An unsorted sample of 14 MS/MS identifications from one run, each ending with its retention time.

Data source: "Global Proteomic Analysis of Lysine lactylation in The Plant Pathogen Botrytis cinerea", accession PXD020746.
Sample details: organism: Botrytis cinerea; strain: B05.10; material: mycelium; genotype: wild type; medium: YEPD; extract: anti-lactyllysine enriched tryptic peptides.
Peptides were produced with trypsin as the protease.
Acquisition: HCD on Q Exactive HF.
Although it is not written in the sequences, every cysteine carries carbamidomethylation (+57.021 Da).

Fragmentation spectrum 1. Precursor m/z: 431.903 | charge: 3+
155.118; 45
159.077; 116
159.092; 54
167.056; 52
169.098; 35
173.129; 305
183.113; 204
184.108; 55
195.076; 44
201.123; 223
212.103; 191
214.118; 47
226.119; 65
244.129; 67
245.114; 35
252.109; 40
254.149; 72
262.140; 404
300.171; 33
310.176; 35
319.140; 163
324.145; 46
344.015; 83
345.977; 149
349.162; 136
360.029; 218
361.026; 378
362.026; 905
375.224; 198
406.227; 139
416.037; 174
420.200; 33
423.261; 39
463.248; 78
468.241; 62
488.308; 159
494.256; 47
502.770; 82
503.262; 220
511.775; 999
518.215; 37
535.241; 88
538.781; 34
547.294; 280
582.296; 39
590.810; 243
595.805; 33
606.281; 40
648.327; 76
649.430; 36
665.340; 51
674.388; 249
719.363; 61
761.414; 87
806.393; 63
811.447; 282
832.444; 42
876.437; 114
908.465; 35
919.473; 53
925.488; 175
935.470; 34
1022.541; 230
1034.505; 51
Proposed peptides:
- LSAPNHWLLDK, probability 0.99
Assigned peaks:
159.08	internal-SA
159.09	imm(W)
169.10	internal-AP
173.13	a2
183.11	b2-H2O
184.11	internal-PN-CO
201.12	b2
212.10	internal-PN
244.13	y2-H2O
245.11	y2-NH3
252.11	internal-NH
254.15	b3-H2O
262.14	y2
300.17	internal-WL
324.15	internal-HW
349.16	internal-PNH
375.22	y3
406.23	y6²⁺
420.20	internal-APNH
463.25	y7²⁺
488.31	y4
502.77	y8-H2O²⁺
503.26	y8-NH3²⁺
511.78	y8²⁺
535.24	internal-PNHW
538.78	y9-NH3²⁺
547.29	y9²⁺
582.30	y10-NH3²⁺
590.81	y10²⁺
648.33	internal-PNHWL
674.39	y5
761.41	internal-PNHWLL
806.39	b7
811.45	y6
908.47	y7-NH3
919.47	b8
925.49	y7
1022.54	y8
RT (min): 36.5

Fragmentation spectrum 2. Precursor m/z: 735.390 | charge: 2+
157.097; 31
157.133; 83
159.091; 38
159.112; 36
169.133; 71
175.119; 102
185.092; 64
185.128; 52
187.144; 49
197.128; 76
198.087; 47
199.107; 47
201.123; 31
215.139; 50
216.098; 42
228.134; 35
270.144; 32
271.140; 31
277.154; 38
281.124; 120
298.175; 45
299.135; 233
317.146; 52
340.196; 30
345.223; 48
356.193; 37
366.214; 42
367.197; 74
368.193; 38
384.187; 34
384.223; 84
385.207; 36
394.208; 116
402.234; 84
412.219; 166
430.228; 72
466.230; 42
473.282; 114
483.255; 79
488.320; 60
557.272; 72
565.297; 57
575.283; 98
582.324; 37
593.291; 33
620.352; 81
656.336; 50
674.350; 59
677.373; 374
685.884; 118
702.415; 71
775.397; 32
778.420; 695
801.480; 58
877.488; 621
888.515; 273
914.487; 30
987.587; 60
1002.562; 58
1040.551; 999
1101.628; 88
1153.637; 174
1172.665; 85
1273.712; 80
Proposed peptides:
- GGTTLYVTGFGAGIR, probability 0.99
Assigned peaks:
175.12	y1
187.14	internal-TL-CO
198.09	b3-H2O
201.12	internal-VT
215.14	internal-TL
216.10	b3
277.15	internal-LY
299.14	b4-H2O
317.15	b4
345.22	y3
402.23	a5
412.22	b5-H2O
430.23	b5
473.28	y5
565.30	a6
575.28	b6-H2O
593.29	b6
620.35	y6
674.35	b7-H2O
677.37	y7
775.40	b8-H2O
778.42	y8
877.49	y9
1040.55	y10
1153.64	y11
Probably mixed in: VPTANVSVVDLTVR (2+, m/z 735.42): b2 197.13, b3 298.18, b5 483.26, y4 488.32, b6 582.32, y6 702.42, y7 801.48, y8 888.52, y9 987.59, y10 1101.63, y11 1172.67, y12 1273.71
RT (min): 47.5

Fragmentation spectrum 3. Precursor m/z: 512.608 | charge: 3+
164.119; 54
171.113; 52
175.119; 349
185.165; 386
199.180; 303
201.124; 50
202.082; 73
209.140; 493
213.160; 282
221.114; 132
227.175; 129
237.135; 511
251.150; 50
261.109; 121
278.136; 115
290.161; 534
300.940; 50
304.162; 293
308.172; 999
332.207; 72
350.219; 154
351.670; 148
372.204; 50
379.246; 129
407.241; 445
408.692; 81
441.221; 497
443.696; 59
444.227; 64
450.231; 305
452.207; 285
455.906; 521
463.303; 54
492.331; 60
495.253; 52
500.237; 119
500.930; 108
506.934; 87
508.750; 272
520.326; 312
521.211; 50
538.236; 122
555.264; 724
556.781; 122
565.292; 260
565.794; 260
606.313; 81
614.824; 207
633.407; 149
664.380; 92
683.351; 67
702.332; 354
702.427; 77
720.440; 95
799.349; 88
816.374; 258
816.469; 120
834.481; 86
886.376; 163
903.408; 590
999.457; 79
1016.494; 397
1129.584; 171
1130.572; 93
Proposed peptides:
- GIHVILSNFNHER, probability 0.99
Assigned peaks:
171.11	b2
175.12	y1
185.17	internal-VI-CO
199.18	internal-IL-CO
201.12	internal-LS
202.08	internal-SN
209.14	internal-HV-CO
213.16	internal-VI
221.11	y3²⁺
227.18	internal-IL
237.14	internal-HV
251.15	internal-IH
278.14	y4²⁺
290.16	b3-H2O
304.16	y2
308.17	b3
350.22	internal-IHV
351.67	y5²⁺
379.25	a4
407.24	b4
408.69	y6²⁺
441.22	y3
443.70	y7-NH3²⁺
452.21	y7²⁺
455.91	y11³⁺
463.30	internal-IHVI
492.33	a5
500.24	y8-NH3²⁺
506.93	parent-NH3³⁺
508.75	y8²⁺
520.33	b5
538.24	y4-NH3
555.26	y4
556.78	y9-NH3²⁺
565.29	y9²⁺
565.79	y9²⁺ 13C
606.31	y10-NH3²⁺
614.82	y10²⁺
633.41	b6
683.35	y11²⁺
702.33	y5
702.43	b7-H2O
720.44	b7
799.35	y6-NH3
816.37	y6
816.47	b8-H2O
834.48	b8
886.38	y7-NH3
903.41	y7
999.46	y8-NH3
1016.49	y8
1129.58	y9
RT (min): 27.5

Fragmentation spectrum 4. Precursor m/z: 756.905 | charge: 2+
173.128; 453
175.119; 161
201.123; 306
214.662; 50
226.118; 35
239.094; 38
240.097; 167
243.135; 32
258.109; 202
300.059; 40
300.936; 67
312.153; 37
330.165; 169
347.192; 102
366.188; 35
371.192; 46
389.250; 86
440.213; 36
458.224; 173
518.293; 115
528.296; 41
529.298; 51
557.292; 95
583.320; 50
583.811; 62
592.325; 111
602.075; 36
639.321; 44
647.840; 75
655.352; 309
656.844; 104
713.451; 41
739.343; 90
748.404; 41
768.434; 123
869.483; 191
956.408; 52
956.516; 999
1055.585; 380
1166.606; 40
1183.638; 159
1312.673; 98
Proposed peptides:
- SLEQVSTLHETIR, probability 0.99
Assigned peaks:
173.13	a2
175.12	y1
201.12	b2
240.10	internal-EQ-H2O
243.14	internal-LE
258.11	internal-EQ
312.15	b3-H2O
330.17	b3
371.19	internal-LEQ
389.25	y3
440.21	b4-H2O
458.22	b4
518.29	y4
528.30	y9²⁺
529.30	a5
557.29	b5
583.32	y10-H2O²⁺
583.81	y10-NH3²⁺
592.33	y10²⁺
647.84	y11-H2O²⁺
655.35	y5
656.84	y11²⁺
768.43	y6
869.48	y7
956.52	y8
1055.59	y9
1166.61	y10-NH3
1183.64	y10
1312.67	y11
RT (min): 29.8

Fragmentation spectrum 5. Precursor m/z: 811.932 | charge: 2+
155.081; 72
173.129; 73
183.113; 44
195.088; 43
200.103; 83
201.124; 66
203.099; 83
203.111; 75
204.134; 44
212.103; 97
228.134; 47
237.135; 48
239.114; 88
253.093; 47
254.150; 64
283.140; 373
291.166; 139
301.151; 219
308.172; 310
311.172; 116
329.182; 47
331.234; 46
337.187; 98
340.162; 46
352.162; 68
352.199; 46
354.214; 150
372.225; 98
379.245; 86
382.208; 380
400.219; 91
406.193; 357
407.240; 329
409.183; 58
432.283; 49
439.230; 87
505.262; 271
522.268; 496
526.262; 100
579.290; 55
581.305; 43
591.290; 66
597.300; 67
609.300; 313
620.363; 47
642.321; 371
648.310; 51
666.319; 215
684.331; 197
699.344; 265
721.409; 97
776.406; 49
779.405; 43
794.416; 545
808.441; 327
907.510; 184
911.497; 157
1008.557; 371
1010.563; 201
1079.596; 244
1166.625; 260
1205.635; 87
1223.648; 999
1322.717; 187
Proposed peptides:
- AGATVGSATVSTSTTALK, probability 0.99
Assigned peaks:
173.13	internal-TV-CO
183.11	internal-TV-H2O
200.10	b3
201.12	internal-TV
283.14	b4-H2O
301.15	b4
329.18	internal-GATV
331.23	y3
372.23	a5
382.21	b5-H2O
400.22	b5
432.28	y4
439.23	b6-H2O
526.26	b7-H2O
597.30	b8-H2O
620.36	y6
721.41	y7
808.44	y8
907.51	y9
1008.56	y10
1079.60	y11
1166.63	y12
1205.64	y13-H2O
1223.65	y13
1322.72	y14
RT (min): 29.4

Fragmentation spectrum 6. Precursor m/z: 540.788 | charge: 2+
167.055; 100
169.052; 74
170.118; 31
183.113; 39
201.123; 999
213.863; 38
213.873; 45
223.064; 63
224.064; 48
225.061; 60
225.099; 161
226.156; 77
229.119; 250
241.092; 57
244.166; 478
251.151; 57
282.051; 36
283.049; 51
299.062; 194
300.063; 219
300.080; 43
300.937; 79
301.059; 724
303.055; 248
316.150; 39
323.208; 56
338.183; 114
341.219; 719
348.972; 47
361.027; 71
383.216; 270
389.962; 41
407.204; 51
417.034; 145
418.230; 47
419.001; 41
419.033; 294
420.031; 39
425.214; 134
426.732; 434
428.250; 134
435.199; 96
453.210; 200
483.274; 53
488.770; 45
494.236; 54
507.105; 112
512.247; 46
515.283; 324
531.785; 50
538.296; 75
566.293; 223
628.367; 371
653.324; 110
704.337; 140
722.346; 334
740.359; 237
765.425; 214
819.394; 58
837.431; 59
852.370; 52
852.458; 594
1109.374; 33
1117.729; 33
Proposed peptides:
- DISHLSSPPK, probability 0.99
Assigned peaks:
201.12	a2
225.10	internal-SH
226.16	y2-H2O
229.12	b2
244.17	y2
251.15	internal-HL
316.15	b3
323.21	y3-H2O
338.18	internal-ISH
341.22	y3
383.22	y7²⁺
425.21	a4
426.73	y8²⁺
428.25	y4
435.20	b4-H2O
453.21	b4
483.27	y9²⁺
515.28	y5
531.79	parent-H2O²⁺
538.30	a5
566.29	b5
628.37	y6
653.32	b6
722.35	b7-H2O
740.36	b7
765.43	y7
819.39	b8-H2O
852.46	y8
RT (min): 20.0

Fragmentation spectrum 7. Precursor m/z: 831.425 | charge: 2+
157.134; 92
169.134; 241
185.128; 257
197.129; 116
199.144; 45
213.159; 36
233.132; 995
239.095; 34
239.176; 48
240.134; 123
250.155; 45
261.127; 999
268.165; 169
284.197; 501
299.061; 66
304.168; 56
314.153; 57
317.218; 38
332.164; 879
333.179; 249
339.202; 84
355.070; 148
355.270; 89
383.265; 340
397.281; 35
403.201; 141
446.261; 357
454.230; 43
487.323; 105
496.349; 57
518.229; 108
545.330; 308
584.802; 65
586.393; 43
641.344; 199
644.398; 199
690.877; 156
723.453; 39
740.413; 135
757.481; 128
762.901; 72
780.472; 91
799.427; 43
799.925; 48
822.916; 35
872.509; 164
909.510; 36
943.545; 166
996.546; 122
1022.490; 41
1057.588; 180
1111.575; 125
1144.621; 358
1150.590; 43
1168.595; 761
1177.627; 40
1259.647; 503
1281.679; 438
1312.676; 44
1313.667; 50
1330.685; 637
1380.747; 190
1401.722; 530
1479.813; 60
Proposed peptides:
- M(ox)LAADSNADIVVLGEK, probability 0.99
Assigned peaks:
157.13	internal-LA-CO
185.13	internal-LA
197.13	b2-CH4SO
199.14	internal-VV
213.16	internal-IV
233.13	a2
261.13	b2
268.17	b3-CH4SO
304.17	a3
314.15	b3-H2O
332.16	b3
333.18	y3
339.20	b4-CH4SO
403.20	b4
446.26	y4
454.23	b5-CH4SO
518.23	b5
545.33	y5
644.40	y6
757.48	y7
799.43	parent-CH4SO²⁺
799.93	parent-CH4SO²⁺ 13C
822.92	parent-NH3²⁺
872.51	y8
943.55	y9
1057.59	y10
1144.62	y11
1259.65	y12
1312.68	y13-H2O
1313.67	y13-NH3
1330.69	y13
1401.72	y14
RT (min): 43.9

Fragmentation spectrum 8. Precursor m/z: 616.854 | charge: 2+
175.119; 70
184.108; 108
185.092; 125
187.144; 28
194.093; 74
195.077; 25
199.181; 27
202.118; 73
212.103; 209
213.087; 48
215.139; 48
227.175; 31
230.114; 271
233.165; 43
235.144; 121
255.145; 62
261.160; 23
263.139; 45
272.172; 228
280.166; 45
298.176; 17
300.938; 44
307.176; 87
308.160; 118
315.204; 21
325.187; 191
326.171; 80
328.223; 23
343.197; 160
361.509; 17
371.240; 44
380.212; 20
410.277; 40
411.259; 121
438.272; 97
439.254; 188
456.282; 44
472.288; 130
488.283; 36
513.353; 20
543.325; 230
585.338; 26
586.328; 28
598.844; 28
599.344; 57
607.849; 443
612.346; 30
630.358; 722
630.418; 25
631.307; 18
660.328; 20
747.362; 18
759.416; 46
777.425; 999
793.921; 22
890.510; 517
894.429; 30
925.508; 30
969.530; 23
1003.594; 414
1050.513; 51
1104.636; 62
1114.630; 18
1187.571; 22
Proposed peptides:
- QTLLFSATVPR, probability 0.99
Assigned peaks:
175.12	y1
187.14	internal-TL-CO
199.18	internal-LL-CO
202.12	a2
212.10	b2-H2O
213.09	b2-NH3
215.14	internal-TL
227.18	internal-LL
230.11	b2
233.17	internal-LF-CO
255.15	y2-NH3
261.16	internal-LF
272.17	y2
280.17	internal-TVP-H2O
298.18	internal-TVP
315.20	a3
325.19	b3-H2O
326.17	b3-NH3
328.22	internal-TLL
343.20	b3
371.24	y3
380.21	y7-H2O²⁺
438.27	b4-H2O
439.25	b4-NH3
456.28	b4
472.29	y4
543.33	y5
585.34	b5-H2O
586.33	b5-NH3
607.85	parent-H2O²⁺
612.35	y6-H2O
630.36	y6
759.42	y7-H2O
777.43	y7
890.51	y8
1003.59	y9
1104.64	y10
Probably mixed in: VYALITHGVFSGDALER (3+, m/z 616.66): b2 263.14, y4 488.28, y6 660.33, y7 747.36, y8 894.43
RT (min): 45.5

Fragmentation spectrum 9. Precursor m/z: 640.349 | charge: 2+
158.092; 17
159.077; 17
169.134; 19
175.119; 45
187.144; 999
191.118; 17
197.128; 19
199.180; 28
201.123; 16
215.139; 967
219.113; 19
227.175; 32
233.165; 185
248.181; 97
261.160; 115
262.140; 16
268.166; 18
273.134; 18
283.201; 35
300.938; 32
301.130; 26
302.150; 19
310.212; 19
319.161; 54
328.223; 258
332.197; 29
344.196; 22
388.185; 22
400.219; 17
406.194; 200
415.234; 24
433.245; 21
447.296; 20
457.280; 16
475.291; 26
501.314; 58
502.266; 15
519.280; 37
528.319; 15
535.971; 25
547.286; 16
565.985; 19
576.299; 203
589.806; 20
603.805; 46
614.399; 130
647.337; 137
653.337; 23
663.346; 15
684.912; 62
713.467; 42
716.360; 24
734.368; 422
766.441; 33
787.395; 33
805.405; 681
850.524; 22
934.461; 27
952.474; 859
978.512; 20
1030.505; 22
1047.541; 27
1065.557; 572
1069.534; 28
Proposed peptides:
- TLLFASAGISGDK, probability 0.99
Assigned peaks:
159.08	internal-AS
187.14	a2
191.12	internal-FA-CO
197.13	b2-H2O
199.18	internal-LL-CO
201.12	internal-IS
215.14	b2
219.11	internal-FA
227.18	internal-LL
233.17	internal-LF-CO
261.16	internal-LF
262.14	y2
310.21	b3-H2O
319.16	y3
328.22	b3
332.20	internal-LFA
388.19	y4-H2O
406.19	y4
447.30	a4
457.28	b4-H2O
475.29	b4
519.28	y5
528.32	b5-H2O
576.30	y6
647.34	y7
716.36	y8-H2O
734.37	y8
787.40	y9-H2O
805.41	y9
934.46	y10-H2O
952.47	y10
1047.54	y11-H2O
1065.56	y11
RT (min): 45.5

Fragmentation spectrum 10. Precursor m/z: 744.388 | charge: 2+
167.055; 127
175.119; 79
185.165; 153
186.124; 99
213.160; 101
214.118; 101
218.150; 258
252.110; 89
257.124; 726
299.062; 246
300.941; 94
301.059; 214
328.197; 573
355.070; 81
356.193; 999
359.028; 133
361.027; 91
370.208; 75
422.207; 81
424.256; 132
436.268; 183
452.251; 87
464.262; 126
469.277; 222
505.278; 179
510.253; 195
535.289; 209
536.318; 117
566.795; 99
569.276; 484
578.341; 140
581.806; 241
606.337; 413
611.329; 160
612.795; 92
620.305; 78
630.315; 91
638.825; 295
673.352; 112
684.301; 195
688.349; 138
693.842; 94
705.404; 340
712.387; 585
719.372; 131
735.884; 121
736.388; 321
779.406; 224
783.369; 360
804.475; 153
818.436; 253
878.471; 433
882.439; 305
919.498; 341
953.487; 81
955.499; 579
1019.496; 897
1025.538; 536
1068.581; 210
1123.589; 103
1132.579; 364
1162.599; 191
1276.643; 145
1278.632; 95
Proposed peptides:
- AANVIHVVDFGM(ox)AK, probability 0.99
Assigned peaks:
185.17	internal-VI-CO
186.12	internal-NV-CO
213.16	internal-VI
214.12	internal-NV
218.15	y2
257.12	b3
328.20	a4
356.19	b4
422.21	y4
452.25	b5-NH3
464.26	internal-NVIH
469.28	b5
505.28	y5-CH4SO
510.25	y9²⁺
566.80	y10²⁺
569.28	y5
578.34	a6
606.34	b6
620.31	y6-CH4SO
673.35	y12²⁺
684.30	y6
705.40	b7
712.39	parent-CH4SO²⁺
719.37	y7-CH4SO
783.37	y7
804.48	b8
818.44	y8-CH4SO
882.44	y8
919.50	b9
955.50	y9-CH4SO
1019.50	y9
1068.58	y10-CH4SO
1123.59	b11
1132.58	y10
RT (min): 35.8

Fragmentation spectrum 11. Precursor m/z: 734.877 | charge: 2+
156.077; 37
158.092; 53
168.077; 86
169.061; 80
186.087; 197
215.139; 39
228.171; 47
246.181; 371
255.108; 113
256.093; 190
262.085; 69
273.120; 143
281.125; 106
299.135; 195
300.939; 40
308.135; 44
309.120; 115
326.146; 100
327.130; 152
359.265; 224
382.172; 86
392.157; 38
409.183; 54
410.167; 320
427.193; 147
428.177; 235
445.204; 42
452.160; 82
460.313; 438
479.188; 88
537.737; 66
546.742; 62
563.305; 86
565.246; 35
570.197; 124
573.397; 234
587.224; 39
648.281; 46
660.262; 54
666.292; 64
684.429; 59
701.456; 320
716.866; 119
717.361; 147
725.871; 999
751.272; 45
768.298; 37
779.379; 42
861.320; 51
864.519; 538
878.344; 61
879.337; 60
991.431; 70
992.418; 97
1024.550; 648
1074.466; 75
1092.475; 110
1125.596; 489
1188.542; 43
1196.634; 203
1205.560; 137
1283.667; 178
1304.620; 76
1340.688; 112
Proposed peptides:
- QGSATCYQITLVK, probability 0.99
Assigned peaks:
158.09	a2
168.08	b2-H2O
169.06	b2-NH3
186.09	b2
215.14	internal-IT
228.17	y2-H2O
246.18	y2
255.11	b3-H2O
256.09	b3-NH3
262.09	internal-TC
273.12	b3
326.15	b4-H2O
327.13	b4-NH3
359.27	y3
427.19	b5-H2O
428.18	b5-NH3
445.20	b5
452.16	internal-CYQ
460.31	y4
563.31	y9²⁺
565.25	internal-CYQI
573.40	y5
587.22	b6-H2O
684.43	y6-NH3
701.46	y6
725.87	parent-H2O²⁺
751.27	b7-NH3
768.30	b7
864.52	y7
878.34	b8-H2O
879.34	b8-NH3
991.43	b9-H2O
992.42	b9-NH3
1024.55	y8
1092.48	b10-H2O
1125.60	y9
1196.63	y10
1205.56	b11-H2O
1283.67	y11
1304.62	b12-H2O
1340.69	y12
RT (min): 36.8

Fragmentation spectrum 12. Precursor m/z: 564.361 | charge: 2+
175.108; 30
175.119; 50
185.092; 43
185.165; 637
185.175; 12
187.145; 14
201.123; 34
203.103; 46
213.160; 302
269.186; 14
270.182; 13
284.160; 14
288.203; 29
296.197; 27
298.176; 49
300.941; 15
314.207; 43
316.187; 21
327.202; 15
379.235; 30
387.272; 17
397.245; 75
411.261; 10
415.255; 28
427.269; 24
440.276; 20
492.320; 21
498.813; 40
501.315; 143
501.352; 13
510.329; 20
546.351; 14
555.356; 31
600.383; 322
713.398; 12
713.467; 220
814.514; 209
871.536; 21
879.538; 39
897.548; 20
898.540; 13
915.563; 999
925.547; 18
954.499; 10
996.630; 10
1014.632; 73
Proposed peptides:
- IVTTLVNVLR, probability 0.99
Assigned peaks:
175.11	internal-TT-CO
175.12	y1
185.09	internal-TT-H2O
185.17	a2
201.12	internal-VT
203.10	internal-TT
213.16	b2
288.20	y2
296.20	b3-H2O
298.18	internal-TTL-H2O
314.21	b3
316.19	internal-TTL
327.20	internal-LVN
387.27	y3
397.25	b4-H2O
415.26	b4
498.81	y9-H2O²⁺
501.32	y4
510.33	b5-H2O
555.36	parent-H2O²⁺
600.38	y5
713.47	y6
814.51	y7
897.55	y8-H2O
898.54	y8-NH3
915.56	y8
996.63	y9-H2O
1014.63	y9
RT (min): 48.2

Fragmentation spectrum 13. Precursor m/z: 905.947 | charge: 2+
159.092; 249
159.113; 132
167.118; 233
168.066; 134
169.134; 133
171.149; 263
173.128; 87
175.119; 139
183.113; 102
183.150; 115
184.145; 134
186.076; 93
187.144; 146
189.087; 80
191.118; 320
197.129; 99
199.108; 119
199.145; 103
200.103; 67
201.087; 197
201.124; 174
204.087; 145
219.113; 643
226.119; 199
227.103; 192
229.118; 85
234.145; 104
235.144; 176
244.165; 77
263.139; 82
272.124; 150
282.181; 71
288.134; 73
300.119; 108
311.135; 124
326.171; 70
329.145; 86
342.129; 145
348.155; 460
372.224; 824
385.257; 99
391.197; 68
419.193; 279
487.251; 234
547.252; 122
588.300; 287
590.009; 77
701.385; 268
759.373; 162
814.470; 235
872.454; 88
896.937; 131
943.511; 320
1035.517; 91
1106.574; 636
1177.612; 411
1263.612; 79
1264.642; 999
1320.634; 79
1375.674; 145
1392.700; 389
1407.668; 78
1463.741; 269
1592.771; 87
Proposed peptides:
- FAEAQSAYELLTDPQK, probability 0.99
Assigned peaks:
191.12	a2
200.10	internal-AQ
201.09	internal-AE
219.11	b2
226.12	internal-PQ
272.12	internal-AEA
311.14	internal-EAQ-H2O
329.15	internal-EAQ
348.16	b3
372.22	y3
391.20	a4
419.19	b4
487.25	y4
547.25	b5
588.30	y5
701.39	y6
814.47	y7
896.94	parent-H2O²⁺
943.51	y8
1106.57	y9
1177.61	y10
1264.64	y11
1375.67	y12-NH3
1392.70	y12
1463.74	y13
1592.77	y14
RT (min): 50.9

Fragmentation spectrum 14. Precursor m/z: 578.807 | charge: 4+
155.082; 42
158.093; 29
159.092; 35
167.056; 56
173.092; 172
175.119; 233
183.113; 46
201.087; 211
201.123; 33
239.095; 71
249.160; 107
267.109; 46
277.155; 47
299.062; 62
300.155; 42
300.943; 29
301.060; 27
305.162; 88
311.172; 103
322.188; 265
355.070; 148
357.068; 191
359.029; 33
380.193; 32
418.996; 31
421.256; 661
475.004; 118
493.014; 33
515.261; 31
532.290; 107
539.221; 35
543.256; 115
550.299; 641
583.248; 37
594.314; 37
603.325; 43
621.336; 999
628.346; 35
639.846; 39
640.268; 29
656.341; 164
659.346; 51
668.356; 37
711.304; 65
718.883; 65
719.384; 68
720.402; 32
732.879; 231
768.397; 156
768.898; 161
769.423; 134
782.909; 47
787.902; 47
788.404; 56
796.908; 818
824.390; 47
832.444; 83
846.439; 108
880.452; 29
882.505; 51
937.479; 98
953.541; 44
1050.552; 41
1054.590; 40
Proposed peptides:
- YIEHILIATHSGEAGVAEVFR, probability 0.99
Assigned peaks:
155.08	internal-AT-H2O
158.09	y1-NH3
173.09	internal-AT
175.12	y1
201.09	internal-EA
249.16	a2
267.11	internal-EH
277.16	b2
300.16	internal-VAE
305.16	y2-NH3
311.17	y5²⁺
322.19	y2
380.19	internal-IEH
421.26	y3
515.26	a4
532.29	y4-H2O
543.26	b4
550.30	y4
603.33	y5-H2O
621.34	y5
628.35	a5
639.85	b11²⁺
656.34	b5
659.35	b12-H2O²⁺
668.36	b12²⁺
720.40	y6
732.88	b13²⁺
768.40	b14²⁺
768.90	b14²⁺ 13C
769.42	b6
787.90	b15-H2O²⁺
788.40	b15-H2O²⁺ 13C
796.91	b15²⁺
846.44	b16²⁺
882.51	b7
937.48	b18-H2O²⁺
953.54	b8
1054.59	b9
RT (min): 45.0